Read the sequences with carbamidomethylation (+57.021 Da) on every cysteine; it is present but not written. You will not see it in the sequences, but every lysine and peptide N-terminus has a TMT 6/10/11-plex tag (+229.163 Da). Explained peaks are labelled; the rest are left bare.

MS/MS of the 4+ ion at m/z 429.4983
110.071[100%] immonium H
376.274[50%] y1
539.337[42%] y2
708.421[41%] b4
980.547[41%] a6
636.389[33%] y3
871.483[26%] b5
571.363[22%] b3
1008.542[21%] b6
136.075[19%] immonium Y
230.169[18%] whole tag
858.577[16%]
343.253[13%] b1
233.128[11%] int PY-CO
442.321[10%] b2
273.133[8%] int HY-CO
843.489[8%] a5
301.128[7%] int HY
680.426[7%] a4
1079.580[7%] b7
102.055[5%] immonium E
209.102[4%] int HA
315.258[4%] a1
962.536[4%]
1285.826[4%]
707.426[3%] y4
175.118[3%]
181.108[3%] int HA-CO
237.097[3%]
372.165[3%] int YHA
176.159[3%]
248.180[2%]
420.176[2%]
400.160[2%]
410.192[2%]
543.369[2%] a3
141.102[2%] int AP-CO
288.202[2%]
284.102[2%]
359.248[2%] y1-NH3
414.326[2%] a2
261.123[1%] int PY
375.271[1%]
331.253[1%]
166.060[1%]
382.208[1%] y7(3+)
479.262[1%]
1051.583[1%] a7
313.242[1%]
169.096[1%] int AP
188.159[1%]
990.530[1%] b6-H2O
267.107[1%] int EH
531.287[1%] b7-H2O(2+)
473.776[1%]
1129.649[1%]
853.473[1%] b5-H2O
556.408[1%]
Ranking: {"IVEHYHAPYK": "high"}
Modified residues: only the fixed ones
Formula: C76[13C]8H125N17[15N]2O19
Calculated mass: 1713.9608 Da
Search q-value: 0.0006
Observed mass: 1713.964 Da
Residues the ladder does not order: none

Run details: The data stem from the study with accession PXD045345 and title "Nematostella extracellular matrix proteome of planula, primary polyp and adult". The analysed material came from Nematostella vectensis. Sample details: material: decellularized mesoglea (extracellular matrix). The peptides result from digestion with trypsin. The instrument used was Q Exactive.